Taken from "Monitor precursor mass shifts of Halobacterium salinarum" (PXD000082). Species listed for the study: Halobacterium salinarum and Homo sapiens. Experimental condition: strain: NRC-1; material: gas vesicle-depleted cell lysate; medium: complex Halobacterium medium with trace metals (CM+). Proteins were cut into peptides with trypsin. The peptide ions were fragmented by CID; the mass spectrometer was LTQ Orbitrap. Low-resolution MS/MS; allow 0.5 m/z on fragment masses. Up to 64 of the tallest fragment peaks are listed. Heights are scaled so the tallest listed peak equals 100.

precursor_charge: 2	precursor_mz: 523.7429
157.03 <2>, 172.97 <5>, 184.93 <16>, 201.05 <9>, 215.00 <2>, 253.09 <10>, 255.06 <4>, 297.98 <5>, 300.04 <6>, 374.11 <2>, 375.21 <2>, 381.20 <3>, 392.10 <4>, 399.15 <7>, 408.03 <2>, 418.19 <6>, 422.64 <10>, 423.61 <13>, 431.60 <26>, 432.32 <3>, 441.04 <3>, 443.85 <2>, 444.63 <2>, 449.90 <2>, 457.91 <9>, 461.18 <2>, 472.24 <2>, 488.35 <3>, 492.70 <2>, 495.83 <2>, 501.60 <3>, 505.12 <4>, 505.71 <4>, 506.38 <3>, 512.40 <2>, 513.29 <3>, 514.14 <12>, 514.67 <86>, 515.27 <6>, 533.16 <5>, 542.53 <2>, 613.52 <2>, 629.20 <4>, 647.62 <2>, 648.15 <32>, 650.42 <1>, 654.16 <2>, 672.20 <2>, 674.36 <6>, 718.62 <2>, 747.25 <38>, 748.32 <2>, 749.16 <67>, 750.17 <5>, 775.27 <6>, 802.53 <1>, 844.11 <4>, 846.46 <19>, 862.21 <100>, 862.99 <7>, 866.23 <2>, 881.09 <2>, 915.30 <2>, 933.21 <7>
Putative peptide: LALTDDDHF (secure, 99%)
Modifications: none
Precursor mass error: -0.4 ppm
Protein: Probable cobalt-precorrin-6B C(15)-methyltransferase (decarboxylating) (cbiT, Q9HPN4)
Peptide ends: one end was not made by the enzyme
Ions assigned: 418.19 is y3 +DHF, 533.16 is y4 +D, 648.15 is y5 +D, 749.16 is y6 +T, 862.21 is y7 +L, 431.60 is y7^2, 933.21 is y8 +A, 184.93 is b2 +LA, 297.98 is b3 +L, 399.15 is b4 +T, 514.14 is b5 +D, 629.20 is b6 +D, 422.64 is y7-H2O^2, 915.30 is y8-H2O, 381.20 is b4-H2O, 157.03 is a2, 514.67 is parent-H2O^2, 750.17 is y6+i